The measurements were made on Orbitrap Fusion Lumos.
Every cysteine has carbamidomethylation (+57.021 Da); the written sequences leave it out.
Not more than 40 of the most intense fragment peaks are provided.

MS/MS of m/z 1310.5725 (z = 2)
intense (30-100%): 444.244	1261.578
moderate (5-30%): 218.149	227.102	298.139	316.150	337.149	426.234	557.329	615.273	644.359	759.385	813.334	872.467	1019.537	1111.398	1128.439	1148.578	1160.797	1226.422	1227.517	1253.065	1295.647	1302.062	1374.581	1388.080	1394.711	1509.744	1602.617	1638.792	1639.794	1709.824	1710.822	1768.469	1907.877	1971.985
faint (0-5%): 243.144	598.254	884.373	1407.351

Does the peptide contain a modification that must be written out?
Yes: acetylation on the N-terminus and phosphorylation on S6.

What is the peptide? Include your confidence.
(ac)-SENKNS(ph)EAEDVFEFLDSLPEAK
Estimated confidence: 0.95

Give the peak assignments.
218.15: y2
444.24: y4
557.33: y5
644.36: y6
759.39: y7
872.47: y8
1019.54: y9
1148.58: y10
1295.65: y11
1394.71: y12
1509.74: y13
1638.79: y14
1709.82: y15
615.27: b5
1111.40: b9
1226.42: b10
426.23: y4-H2O
1907.88: y17-H3PO4
813.33: b7-H3PO4
884.37: b8-H3PO4
1128.44: b10-H3PO4
1227.52: b11-H3PO4
1374.58: b12-H3PO4
1261.58: p-H3PO4²⁺
1302.06: p-NH3²⁺
227.10: internal-PE
243.14: internal-NK
298.14: internal-PEA
316.15: internal-LDS
1639.79: y14 iso1
1710.82: y15 iso1

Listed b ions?
b5, b9 and b10.

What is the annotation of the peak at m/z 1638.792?
The peak at m/z 1638.792 is y14: the last 14 residues (EDVFEFLDSLPEAK), charge 1+.

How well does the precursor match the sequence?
+1.5 ppm, based on a calculated m/z of 1310.5705.